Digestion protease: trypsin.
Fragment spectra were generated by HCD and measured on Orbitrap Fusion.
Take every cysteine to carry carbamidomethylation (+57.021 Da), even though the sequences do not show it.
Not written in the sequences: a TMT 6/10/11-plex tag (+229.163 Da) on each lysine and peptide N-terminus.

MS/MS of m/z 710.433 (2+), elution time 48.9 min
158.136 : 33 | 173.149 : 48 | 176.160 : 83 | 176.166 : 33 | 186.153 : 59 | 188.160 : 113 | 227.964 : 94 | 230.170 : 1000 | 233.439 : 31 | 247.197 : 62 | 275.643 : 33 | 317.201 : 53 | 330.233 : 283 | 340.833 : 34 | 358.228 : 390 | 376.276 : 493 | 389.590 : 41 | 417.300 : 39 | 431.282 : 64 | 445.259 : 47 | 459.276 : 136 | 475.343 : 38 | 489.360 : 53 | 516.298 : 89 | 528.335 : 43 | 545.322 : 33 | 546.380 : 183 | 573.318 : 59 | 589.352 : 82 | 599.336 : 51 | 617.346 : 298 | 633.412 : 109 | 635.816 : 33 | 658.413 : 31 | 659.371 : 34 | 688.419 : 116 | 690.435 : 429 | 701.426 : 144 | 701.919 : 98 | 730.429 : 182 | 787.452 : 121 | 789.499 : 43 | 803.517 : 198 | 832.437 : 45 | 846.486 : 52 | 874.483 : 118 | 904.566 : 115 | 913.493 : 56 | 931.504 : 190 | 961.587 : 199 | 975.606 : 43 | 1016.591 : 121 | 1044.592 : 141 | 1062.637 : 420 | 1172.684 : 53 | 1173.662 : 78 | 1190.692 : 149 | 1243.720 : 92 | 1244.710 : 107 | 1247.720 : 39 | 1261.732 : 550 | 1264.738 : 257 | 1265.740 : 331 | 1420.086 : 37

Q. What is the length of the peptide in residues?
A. 10 amino acid residues.

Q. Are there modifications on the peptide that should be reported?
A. Nope.

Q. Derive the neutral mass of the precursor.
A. Neutral mass = 2 × (m/z − 1.00728) = 1418.851 Da.

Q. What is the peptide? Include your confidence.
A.
1) QTGTLGSGIK | 0.99

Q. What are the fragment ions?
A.
ion	m/z
whole tag	230.170
a1	330.233
b1	358.228
y1	376.276
a2	431.282
b2	459.276
y2	489.360
b3	516.298
y3	546.380
a4	589.352
b4-H2O	599.336
b4	617.346
y4	633.412
y5	690.435
precursor-H2O²⁺	701.426
precursor-NH3²⁺	701.919
b5	730.429
b6	787.452
y6	803.517
a7	846.486
b7	874.483
y7	904.566
b8-H2O	913.493
b8	931.504
y8	961.587
a9	1016.591
b9	1044.592
y9	1062.637